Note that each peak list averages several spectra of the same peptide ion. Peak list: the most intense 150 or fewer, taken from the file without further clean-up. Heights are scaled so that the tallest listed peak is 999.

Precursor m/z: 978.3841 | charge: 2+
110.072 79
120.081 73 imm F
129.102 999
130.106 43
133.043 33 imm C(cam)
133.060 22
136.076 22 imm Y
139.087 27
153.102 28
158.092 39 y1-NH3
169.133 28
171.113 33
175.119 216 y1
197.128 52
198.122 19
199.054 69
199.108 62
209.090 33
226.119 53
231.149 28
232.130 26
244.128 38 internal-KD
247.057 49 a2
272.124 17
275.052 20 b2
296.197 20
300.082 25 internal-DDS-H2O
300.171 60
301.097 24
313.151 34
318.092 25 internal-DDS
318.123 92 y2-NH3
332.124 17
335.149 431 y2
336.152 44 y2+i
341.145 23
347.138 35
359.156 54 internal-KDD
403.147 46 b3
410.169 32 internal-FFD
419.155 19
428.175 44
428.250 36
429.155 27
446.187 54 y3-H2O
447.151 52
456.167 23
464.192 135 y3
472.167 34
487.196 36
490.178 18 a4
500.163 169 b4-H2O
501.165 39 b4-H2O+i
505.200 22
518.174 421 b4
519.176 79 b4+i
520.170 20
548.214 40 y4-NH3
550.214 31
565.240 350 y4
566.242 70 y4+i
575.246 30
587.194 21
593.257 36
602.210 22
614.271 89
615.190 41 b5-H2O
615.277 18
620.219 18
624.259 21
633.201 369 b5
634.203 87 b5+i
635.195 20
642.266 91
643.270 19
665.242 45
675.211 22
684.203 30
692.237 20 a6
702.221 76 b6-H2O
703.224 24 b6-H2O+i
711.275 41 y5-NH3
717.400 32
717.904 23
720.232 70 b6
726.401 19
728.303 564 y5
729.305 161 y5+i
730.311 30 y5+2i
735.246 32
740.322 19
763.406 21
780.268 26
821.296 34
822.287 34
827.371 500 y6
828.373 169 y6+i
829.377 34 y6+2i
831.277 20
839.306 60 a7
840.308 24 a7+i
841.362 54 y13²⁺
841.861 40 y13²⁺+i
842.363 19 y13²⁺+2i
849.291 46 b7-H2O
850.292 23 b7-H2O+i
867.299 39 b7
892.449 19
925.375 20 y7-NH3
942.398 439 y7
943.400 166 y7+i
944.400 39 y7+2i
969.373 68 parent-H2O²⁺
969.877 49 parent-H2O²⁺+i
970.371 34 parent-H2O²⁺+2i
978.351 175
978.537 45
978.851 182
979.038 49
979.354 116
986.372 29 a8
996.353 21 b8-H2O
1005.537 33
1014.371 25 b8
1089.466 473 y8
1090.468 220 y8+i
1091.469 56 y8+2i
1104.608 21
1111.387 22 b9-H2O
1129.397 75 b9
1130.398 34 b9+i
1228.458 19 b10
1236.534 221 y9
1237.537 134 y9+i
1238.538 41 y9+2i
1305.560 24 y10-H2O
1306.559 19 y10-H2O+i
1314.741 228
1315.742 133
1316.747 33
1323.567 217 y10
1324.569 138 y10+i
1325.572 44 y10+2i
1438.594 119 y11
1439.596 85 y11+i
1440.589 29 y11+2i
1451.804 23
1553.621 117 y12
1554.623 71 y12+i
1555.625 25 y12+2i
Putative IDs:
  C(+39.99)MKDDSFFDVYTEC(+57.02)R: 99%
Modifications: cyclised carbamidomethylation on C1 and carbamidomethylation on C14; Bonds covered: 13 of 14; Protein match: Tryptophanase (tnaA, P0A853); Position in protein: 281-295

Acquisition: The material is from Escherichia coli. Fragmented using HCD.